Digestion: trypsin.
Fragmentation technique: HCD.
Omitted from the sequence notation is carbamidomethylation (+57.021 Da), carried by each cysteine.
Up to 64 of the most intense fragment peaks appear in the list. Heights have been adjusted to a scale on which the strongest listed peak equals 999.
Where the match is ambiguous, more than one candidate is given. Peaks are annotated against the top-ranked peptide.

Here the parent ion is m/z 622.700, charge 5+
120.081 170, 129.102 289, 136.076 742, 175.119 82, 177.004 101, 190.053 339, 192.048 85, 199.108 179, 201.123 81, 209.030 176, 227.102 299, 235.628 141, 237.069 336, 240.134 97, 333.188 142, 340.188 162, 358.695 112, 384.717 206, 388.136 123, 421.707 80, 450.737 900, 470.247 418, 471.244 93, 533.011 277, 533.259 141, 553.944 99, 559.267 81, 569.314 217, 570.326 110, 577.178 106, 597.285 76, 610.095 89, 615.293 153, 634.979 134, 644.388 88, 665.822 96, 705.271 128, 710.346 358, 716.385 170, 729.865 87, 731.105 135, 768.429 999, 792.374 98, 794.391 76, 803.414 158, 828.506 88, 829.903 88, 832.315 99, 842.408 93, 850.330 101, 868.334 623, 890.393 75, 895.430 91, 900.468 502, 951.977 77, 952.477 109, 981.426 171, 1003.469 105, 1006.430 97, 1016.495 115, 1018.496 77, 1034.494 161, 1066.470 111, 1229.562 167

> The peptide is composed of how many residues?
Peptide length = 26 residues.

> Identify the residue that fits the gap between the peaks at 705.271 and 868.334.
For a gap of 163.063, the match is tyrosine (Y), with residue mass 163.063.

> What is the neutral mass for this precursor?
3108.464 Da. Working: subtract the proton mass 1.00728 from the m/z, then multiply by 5.

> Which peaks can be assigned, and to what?
175.119: y1 +R; 333.188: y3 +AS; 470.247: y4 +H; 235.628: y4++; 569.314: y5 +V; 716.385: y6 +F; 358.695: y6++; 803.414: y7 +S; 900.468: y8 +P; 450.737: y8++; 665.822: y12++; 729.865: y13++ +K; 794.391: y14++ +E; 829.903: y15++ +A; 895.430: y16++ +M; 597.285: y16+++; 951.977: y17++ +L; 634.979: y17+++; 1016.495: y18++ +E; 710.346: y19+++ +P; 190.053: b1 +[Acetyl]-M[Oxidation]; 577.178: b4 +EEE; 705.271: b5 +K; 868.334: b6 +Y; 981.426: b7 +L; 850.330: b6-H2O; 199.108: internal PE-CO; 201.123: internal SL; 227.102: internal PE; 340.188: internal LPE; 388.136: internal EEE; 120.081: immonium F; 136.076: immonium Y; 952.477: y17++ isotope

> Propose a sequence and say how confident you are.
[Acetyl]-M[Oxidation]EEEKYLPELMAEKDSLDPSFVHASR
ID confidence: probable

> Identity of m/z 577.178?
Ion b4 is the peak at m/z 577.178: the first 4 residues (MEEE), charge 1+.

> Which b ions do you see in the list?
b1, b4, b5, b6 and b7.

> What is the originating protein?
KH domain-containing, RNA-binding, signal transduction-associated protein 2 (KHDRBS2, Q5VWX1), residues 1 to 26.